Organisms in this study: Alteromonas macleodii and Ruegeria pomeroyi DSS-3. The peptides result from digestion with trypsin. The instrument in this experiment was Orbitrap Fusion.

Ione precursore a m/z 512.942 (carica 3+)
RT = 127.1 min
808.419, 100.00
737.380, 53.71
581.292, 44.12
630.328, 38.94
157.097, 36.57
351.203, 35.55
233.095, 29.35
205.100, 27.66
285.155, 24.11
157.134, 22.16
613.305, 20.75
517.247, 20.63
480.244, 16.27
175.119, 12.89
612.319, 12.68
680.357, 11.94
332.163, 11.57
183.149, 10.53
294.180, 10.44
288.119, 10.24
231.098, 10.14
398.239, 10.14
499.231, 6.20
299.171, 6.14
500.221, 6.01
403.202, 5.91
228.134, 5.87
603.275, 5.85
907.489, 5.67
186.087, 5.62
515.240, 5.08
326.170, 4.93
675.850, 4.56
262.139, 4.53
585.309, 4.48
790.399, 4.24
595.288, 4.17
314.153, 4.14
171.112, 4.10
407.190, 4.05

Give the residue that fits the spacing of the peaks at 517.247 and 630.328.
Subtraction gives 113.081, which matches the residue mass of leucine or isoleucine (L/I) (113.084).

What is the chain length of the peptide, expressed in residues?
The peptide has 15 residues.

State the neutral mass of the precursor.
Evaluating 3 × (m/z − 1.00728) gives 1535.804 Da.

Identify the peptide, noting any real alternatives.
TMVANLVAGVTEGFK
Estimated confidence: almost certain, 99%

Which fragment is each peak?
294.180 is y2, 351.203 is y3, 480.244 is y4, 581.292 is y5, 680.357 is y6, 737.380 is y7, 808.419 is y8, 907.489 is y9, 233.095 is b2, 332.163 is b3, 403.202 is b4, 517.247 is b5, 630.328 is b6, 314.153 is b3-18, 499.231 is b5-18, 500.221 is b5-17, 612.319 is b6-18, 613.305 is b6-17, 205.100 is a2, 157.097 is GV internal, 171.112 is VA internal, 186.087 is AN internal, 228.134 is NL internal, 231.098 is TE internal, 285.155 is VAN internal, 288.119 is TEG internal, 299.171 is ANL internal, 398.239 is VANL internal